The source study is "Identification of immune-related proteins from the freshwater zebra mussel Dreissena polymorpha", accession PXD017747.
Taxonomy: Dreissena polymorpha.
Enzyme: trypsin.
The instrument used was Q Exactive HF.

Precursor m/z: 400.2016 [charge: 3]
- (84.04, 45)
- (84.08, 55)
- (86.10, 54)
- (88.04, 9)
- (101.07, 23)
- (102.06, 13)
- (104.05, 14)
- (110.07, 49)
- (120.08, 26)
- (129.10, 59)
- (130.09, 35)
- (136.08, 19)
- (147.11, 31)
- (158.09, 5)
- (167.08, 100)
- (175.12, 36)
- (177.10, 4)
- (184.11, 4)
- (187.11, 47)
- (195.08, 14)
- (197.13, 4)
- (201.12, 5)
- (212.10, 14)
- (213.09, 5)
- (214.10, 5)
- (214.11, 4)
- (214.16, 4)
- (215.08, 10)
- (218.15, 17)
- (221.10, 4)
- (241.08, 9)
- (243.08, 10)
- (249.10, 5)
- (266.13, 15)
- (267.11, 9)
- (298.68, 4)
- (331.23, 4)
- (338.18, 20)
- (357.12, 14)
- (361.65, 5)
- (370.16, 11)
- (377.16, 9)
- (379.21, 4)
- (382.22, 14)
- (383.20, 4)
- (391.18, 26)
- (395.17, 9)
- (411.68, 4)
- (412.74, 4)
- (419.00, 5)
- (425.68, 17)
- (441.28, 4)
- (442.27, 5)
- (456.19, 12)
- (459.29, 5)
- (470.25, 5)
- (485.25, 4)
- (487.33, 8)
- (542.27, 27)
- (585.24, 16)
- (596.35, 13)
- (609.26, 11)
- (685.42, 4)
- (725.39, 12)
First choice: QMDVEHQIAK
Posterior probability: 0.99
Formula: C50H83N15O17S | Monoisotopic mass: 1197.5812 Da | Precursor error: +1.5 ppm | Cleavages seen: 8 of 9 | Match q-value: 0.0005 | Organism: Dreissena polymorpha | Observed mass: 1197.583 Da | Residues the ladder does not order: Q1-M2
Peak identities:
- (84.04, 45) (imm. E-H2O)
- (84.08, 55) (imm. K-NH3)
- (86.10, 54) (imm. L/I)
- (88.04, 9) (imm. D)
- (101.07, 23) (a1)
- (102.06, 13) (imm. E)
- (104.05, 14) (imm. M)
- (110.07, 49) (imm. H)
- (120.08, 26) (?)
- (129.10, 59) (y1-H2O)
- (130.09, 35) (y1-NH3)
- (136.08, 19) (?)
- (147.11, 31) (y1)
- (158.09, 5) (?)
- (167.08, 100) (?)
- (175.12, 36) (?)
- (177.10, 4) (?)
- (184.11, 4) (?)
- (187.11, 47) (?)
- (195.08, 14) (?)
- (197.13, 4) (?)
- (201.12, 5) (y2-NH3)
- (212.10, 14) (?)
- (213.09, 5) (?)
- (214.10, 5) (?)
- (214.11, 4) (?)
- (214.16, 4) (?)
- (215.08, 10) (?)
- (218.15, 17) (y2)
- (221.10, 4) (?)
- (241.08, 9) (?)
- (243.08, 10) (b2-NH3)
- (249.10, 5) (?)
- (266.13, 15) (?)
- (267.11, 9) (?)
- (298.68, 4) (y5++)
- (331.23, 4) (y3)
- (338.18, 20) (?)
- (357.12, 14) (b3-H2O)
- (361.65, 5) (b6-H2O++)
- (370.16, 11) (?)
- (377.16, 9) (EHQ-H2O internal)
- (379.21, 4) (HQI internal)
- (382.22, 14) (?)
- (383.20, 4) (?)
- (391.18, 26) (?)
- (395.17, 9) (EHQ internal)
- (411.68, 4) (?)
- (412.74, 4) (y7++)
- (419.00, 5) (?)
- (425.68, 17) (b7-H2O++)
- (441.28, 4) (?)
- (442.27, 5) (y4-NH3)
- (456.19, 12) (b4-H2O)
- (459.29, 5) (y4)
- (470.25, 5) (y8++)
- (485.25, 4) (?)
- (487.33, 8) (?)
- (542.27, 27) (?)
- (585.24, 16) (b5-H2O)
- (596.35, 13) (y5)
- (609.26, 11) (?)
- (685.42, 4) (?)
- (725.39, 12) (y6)